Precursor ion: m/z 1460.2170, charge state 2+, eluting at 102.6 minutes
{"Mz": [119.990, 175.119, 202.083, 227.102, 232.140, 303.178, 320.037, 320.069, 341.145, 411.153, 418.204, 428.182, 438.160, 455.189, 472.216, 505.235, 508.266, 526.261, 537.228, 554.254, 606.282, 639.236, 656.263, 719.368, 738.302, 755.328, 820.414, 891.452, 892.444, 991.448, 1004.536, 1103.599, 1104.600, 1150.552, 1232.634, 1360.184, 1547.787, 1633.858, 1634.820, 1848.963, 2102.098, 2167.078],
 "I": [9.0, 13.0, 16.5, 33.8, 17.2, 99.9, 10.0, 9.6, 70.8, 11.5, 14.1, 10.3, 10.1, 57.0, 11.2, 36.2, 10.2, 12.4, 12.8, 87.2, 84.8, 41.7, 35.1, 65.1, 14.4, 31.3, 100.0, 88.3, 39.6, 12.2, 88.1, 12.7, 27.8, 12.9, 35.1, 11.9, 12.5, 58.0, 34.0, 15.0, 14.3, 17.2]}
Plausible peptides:
1) SNPENNVGLM[+15.9949]TLSNTVEVLATLTSDAGR [99%]
PTMs: oxidation on M10
Formula: C120H203N35O47S
Precursor error: -3.3 ppm
Cleavages seen: 15 of 27
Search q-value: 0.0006
Protein: 26S proteasome non-ATPase regulatory subunit 4 (Rpn10, P55035)
Location: 43-70
Protein's organism: Drosophila melanogaster
Residues the ladder does not order: S1-N2, P3-E4, G8-E17
Labelled peaks:
| m/z | ion |
|---|---|
| 820.414 | y8+ |
| 303.178 | y3+ |
| 891.452 | y9+ |
| 1004.536 | y10+ |
| 554.254 | int. PENNV |
| 606.282 | y6+ |
| 341.145 | int. NPE |
| 719.368 | y7+ |
| 455.189 | int. NPEN |
| 639.236 | b6-NH3+ |
| 505.235 | y5+ |
| 656.263 | b6+ |
| 227.102 | int. PE |
| 755.328 | b7+ |
| 232.140 | y2+ |
| 202.083 | b2+ |
| 738.302 | b7-NH3+ |
| 418.204 | y4+ |
| 175.119 | y1+ |
| 1103.599 | y11+ |
| 411.153 | b4-NH3+ |
| 428.182 | b4+ |

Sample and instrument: Source species: Drosophila melanogaster. The protein sample was treated with trypsin for digestion. Instrument: Q Exactive (fragmentation by HCD).